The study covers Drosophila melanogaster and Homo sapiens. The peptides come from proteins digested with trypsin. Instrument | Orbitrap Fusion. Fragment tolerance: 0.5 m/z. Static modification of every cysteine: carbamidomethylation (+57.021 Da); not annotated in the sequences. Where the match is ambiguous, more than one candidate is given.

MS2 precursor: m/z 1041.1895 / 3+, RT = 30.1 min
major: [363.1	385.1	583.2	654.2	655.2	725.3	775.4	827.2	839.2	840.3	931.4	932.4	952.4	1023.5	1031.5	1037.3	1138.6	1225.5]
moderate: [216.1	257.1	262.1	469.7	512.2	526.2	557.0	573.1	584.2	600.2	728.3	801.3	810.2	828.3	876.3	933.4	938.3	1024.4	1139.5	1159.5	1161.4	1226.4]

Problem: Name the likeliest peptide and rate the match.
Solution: SQQQQQVTLAAGLQSSQISDALNAAGYTSR (prob. 99%)

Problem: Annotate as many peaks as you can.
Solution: b2 216.1, y2 262.1, y3 363.1, y10 2+ 512.2, y4 526.2, b10 2+ 557.0, y5 583.2, y5 isotope 584.2, b5 600.2, y6 654.2, y7 725.3, b6 728.3, b7-NH3 810.2, b7 827.2, y8 839.2, y8 isotope 840.3, y17-NH3 2+ or y17-H2O 2+ 876.3, y9 952.4, y10 1023.5, y10 isotope 1024.4, y11 1138.6, y11 isotope 1139.5, y12 1225.5, y12 isotope 1226.4

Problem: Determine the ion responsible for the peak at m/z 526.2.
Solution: The signal at m/z 526.2 corresponds to y4, namely the last 4 residues (YTSR), charge 1+.

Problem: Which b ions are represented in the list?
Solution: b2, b5, b6, b7 and b10.